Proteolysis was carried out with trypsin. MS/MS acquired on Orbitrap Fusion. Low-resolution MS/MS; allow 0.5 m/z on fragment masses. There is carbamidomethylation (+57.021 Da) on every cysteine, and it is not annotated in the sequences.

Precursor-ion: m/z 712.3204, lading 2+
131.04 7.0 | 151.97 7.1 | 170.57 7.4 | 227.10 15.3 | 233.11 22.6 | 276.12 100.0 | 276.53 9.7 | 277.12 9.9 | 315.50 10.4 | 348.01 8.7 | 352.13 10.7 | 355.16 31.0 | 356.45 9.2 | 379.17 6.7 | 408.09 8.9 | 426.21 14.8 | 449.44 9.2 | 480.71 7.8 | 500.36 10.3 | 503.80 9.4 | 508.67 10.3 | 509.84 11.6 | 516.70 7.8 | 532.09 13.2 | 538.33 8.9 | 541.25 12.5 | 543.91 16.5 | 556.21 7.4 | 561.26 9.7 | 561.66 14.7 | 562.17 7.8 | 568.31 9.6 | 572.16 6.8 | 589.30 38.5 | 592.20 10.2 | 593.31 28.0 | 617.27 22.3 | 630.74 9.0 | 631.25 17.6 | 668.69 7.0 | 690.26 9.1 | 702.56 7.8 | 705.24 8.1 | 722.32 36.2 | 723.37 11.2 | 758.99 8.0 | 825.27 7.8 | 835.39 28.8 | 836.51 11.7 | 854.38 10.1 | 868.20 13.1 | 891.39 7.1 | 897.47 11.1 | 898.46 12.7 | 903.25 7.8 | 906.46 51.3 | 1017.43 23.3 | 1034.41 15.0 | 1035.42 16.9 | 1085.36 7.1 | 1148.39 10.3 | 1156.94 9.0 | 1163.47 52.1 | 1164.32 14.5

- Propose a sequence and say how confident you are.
  YPEQAIESDDTR
Chance of being right: 99%

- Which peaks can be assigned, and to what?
  276.12 [y2], 593.31 [y5], 722.32 [y6], 835.39 [y7], 906.46 [y8], 1034.41 [y9], 1163.47 [y10], 630.74 [y11++], 589.30 [b5], 702.56 [b6], 1148.39 [b10], 705.24 [y6-NH3], 1017.43 [y9-NH3], 572.16 [b5-NH3], 233.11 [a2], 561.26 [a5], 723.37 [y6 isotope], 836.51 [y7 isotope], 1164.32 [y10 isotope]